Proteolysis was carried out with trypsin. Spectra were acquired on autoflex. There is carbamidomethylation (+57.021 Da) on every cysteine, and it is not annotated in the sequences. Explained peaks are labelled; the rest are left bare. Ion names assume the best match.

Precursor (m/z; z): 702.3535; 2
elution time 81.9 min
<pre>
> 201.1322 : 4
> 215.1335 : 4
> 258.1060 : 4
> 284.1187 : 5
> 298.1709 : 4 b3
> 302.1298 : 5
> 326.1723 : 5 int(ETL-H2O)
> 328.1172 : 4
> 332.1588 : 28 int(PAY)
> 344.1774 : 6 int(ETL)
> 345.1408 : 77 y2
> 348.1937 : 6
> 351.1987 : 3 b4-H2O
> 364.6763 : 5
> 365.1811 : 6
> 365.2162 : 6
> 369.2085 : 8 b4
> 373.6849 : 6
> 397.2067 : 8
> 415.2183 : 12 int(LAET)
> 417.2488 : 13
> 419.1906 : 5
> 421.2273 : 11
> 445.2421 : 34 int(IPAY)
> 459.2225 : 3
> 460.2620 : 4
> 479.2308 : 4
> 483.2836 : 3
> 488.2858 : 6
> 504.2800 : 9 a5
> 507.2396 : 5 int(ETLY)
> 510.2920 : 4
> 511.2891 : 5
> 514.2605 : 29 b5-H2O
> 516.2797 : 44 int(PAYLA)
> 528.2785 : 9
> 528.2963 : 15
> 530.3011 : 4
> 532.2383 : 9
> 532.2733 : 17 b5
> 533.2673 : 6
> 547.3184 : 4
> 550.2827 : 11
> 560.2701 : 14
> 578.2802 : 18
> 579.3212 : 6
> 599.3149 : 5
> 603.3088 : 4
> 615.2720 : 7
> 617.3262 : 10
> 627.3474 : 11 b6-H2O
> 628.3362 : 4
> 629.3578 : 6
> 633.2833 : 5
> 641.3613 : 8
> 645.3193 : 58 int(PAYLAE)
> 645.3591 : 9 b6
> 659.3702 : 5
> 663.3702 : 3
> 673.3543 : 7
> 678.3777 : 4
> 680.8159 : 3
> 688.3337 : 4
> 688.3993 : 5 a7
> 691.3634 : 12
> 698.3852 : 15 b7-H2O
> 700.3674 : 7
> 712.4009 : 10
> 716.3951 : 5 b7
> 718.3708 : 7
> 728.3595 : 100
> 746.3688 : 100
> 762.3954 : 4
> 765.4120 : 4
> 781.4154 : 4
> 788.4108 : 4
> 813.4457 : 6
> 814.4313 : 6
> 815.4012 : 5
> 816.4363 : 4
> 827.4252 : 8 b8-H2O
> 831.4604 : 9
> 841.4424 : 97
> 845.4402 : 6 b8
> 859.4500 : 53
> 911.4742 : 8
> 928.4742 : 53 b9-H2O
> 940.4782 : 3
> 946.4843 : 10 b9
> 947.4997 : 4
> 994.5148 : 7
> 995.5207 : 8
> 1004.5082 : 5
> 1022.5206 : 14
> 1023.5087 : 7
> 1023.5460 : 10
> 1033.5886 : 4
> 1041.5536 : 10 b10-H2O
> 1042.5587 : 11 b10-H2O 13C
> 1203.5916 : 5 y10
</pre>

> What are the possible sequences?
1) SIPAYLAETLYY [confident, 99%]

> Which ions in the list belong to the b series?
b3, b4, b5, b6, b7, b8 and b9.

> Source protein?
Annexin A5 (ANXA5, P08758), residues 246 to 257.

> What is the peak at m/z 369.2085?
m/z 369.2085 is due to b4, that is, the first 4 residues (SIPA), charge 1+.